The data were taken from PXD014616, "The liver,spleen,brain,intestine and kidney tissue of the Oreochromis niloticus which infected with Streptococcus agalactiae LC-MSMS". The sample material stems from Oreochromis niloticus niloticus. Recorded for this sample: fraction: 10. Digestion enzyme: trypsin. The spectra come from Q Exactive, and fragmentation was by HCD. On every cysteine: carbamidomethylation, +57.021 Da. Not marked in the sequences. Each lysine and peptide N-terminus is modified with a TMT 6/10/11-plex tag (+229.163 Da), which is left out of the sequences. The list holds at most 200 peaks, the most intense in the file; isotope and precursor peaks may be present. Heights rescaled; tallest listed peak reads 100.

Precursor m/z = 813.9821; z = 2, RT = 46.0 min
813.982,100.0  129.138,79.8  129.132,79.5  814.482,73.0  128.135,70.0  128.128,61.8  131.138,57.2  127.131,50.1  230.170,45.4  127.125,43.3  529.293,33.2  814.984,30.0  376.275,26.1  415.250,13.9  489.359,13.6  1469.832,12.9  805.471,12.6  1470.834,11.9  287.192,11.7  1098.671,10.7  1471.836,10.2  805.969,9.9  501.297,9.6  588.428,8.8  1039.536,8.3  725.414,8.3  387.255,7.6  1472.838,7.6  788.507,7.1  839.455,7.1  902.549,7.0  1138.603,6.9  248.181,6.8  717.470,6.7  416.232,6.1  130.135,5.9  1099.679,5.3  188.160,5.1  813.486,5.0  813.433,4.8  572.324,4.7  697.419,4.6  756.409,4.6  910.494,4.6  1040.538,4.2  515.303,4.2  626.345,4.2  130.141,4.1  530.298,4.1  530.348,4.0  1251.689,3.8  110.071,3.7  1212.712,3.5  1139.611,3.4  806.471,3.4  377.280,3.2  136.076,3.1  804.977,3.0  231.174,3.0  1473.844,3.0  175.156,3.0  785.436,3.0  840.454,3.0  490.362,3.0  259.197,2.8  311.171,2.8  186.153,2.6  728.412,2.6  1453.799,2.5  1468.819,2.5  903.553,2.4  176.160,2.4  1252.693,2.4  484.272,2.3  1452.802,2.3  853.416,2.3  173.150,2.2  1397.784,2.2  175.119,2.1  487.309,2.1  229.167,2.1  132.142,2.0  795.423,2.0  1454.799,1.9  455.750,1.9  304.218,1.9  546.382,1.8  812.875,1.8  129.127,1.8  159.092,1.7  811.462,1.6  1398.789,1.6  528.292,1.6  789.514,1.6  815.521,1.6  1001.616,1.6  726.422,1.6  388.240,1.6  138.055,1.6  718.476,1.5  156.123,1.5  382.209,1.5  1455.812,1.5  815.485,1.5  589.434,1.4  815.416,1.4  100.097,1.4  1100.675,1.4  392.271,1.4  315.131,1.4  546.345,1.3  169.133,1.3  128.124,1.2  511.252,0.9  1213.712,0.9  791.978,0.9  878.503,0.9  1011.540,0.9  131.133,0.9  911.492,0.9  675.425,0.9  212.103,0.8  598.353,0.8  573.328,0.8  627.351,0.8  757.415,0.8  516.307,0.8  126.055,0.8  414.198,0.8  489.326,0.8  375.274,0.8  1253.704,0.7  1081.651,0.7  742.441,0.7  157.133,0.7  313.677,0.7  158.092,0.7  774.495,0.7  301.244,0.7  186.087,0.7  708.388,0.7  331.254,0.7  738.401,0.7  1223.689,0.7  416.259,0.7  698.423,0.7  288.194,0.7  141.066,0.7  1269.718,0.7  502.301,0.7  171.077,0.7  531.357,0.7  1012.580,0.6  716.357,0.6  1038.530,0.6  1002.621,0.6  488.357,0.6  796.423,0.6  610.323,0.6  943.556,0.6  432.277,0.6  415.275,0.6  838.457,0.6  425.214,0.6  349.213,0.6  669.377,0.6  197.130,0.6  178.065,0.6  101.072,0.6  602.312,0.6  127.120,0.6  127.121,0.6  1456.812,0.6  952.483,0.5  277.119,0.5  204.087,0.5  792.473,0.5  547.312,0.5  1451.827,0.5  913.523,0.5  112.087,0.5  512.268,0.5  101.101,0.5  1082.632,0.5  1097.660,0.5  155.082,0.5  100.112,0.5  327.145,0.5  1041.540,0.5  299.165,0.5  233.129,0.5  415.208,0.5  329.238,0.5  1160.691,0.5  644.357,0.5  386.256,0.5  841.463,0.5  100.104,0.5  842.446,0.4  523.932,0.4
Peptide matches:
#1 GQNPVNAEVLK | 99%
Modifications: only the fixed ones
Chemical formula: C66[13C]8H125N17[15N]2O21
Calculated monoisotopic mass: 1625.9507 Da
Backbone bonds with an ion: 10 of 10
Precursor neutral mass: 1625.950 Da
Peptide ends: one end was not made by the enzyme
Order not fixed by the main ion series: none
Annotation: [(376.275, "y1 +K"), (489.359, "y2 +L"), (588.428, "y3 +V"), (717.470, "y4 +E"), (788.507, "y5 +A"), (902.549, "y6 +N"), (1001.616, "y7 +V"), (1098.671, "y8 +P"), (1212.712, "y9 +N"), (287.192, "b1 +G"), (415.250, "b2 +Q"), (529.293, "b3 +N"), (626.345, "b4 +P"), (725.414, "b5 +V"), (839.455, "b6 +N"), (910.494, "b7 +A"), (1039.536, "b8 +E"), (1138.603, "b9 +V"), (1251.689, "b10 +L"), (1081.651, "y8-NH3"), (598.353, "y9-NH3 2+"), (512.268, "b3-NH3"), (708.388, "b5-NH3"), (259.197, "a1"), (387.255, "a2"), (501.297, "a3"), (697.419, "a5"), (811.462, "a6"), (1011.540, "a8"), (1223.689, "a10"), (804.977, "prec-H2O 2+"), (805.471, "prec-NH3 2+"), (813.982, "prec 2+"), (158.092, "NA-CO internal"), (169.133, "PV-CO internal"), (186.087, "NA internal"), (197.130, "PV internal"), (212.103, "NP internal"), (311.171, "NPV internal"), (315.131, "NAE internal"), (382.209, "PVNA internal"), (414.198, "VNAE internal"), (425.214, "NPVN internal"), (511.252, "PVNAE internal"), (610.323, "PVNAEV internal"), (101.072, "Q immonium"), (230.170, "intact tag"), (127.120, "reporter ion"), (127.121, "reporter ion"), (127.125, "reporter ion"), (127.131, "reporter ion"), (128.124, "reporter ion"), (128.128, "reporter ion"), (128.135, "reporter ion"), (129.127, "reporter ion"), (129.132, "reporter ion"), (129.138, "reporter ion"), (130.135, "reporter ion"), (130.141, "reporter ion"), (131.133, "reporter ion"), (131.138, "reporter ion"), (132.142, "reporter ion isotope"), (231.174, "intact tag isotope"), (288.194, "b1 isotope"), (377.280, "y1 isotope"), (490.362, "y2 isotope"), (502.301, "a3 isotope"), (530.298, "b3 isotope"), (589.434, "y3 isotope"), (627.351, "b4 isotope"), (698.423, "a5 isotope"), (718.476, "y4 isotope"), (726.422, "b5 isotope"), (789.514, "y5 isotope"), (805.969, "prec-NH3 2+ isotope"), (806.471, "prec-NH3 2+ 2nd isotope"), (814.482, "prec 2+ isotope"), (814.984, "prec 2+ 2nd isotope"), (815.485, "prec 2+ 3rd isotope"), (840.454, "b6 isotope"), (841.463, "b6 2nd isotope"), (903.553, "y6 isotope"), (911.492, "b7 isotope"), (1002.621, "y7 isotope"), (1040.538, "b8 isotope"), (1041.540, "b8 2nd isotope"), (1099.679, "y8 isotope"), (1100.675, "y8 2nd isotope"), (1139.611, "b9 isotope"), (1213.712, "y9 isotope"), (1252.693, "b10 isotope"), (1253.704, "b10 2nd isotope")]